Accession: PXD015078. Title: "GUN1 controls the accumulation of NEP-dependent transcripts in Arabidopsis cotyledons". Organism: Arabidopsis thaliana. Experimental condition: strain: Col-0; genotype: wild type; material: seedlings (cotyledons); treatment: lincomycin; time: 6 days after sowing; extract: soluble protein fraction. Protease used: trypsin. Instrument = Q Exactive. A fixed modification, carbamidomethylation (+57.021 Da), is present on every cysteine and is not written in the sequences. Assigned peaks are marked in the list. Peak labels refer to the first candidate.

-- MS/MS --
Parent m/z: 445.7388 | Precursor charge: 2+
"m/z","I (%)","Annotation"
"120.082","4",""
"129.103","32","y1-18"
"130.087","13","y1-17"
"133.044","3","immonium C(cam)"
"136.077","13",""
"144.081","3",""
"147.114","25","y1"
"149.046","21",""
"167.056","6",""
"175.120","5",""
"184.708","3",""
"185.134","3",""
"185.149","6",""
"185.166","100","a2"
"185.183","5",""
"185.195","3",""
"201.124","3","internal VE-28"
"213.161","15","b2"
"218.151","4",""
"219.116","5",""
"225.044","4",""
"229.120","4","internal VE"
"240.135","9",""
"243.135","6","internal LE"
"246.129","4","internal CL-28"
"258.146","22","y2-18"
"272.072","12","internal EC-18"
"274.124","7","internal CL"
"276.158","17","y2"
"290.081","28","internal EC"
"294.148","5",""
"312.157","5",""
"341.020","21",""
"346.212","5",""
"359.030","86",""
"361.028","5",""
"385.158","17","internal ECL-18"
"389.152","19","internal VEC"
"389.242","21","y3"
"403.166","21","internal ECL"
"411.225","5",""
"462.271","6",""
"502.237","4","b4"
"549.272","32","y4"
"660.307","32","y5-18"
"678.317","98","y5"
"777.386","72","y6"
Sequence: IVECLEK
ID confidence: confident, 99%
Other candidates: nothing close
PTMs: only the fixed ones; Theoretical neutral mass: 889.4579 Da; Share of listed intensity explained: 72%; Cleavages seen: 6 of 6; Residues whose order the peaks leave open: none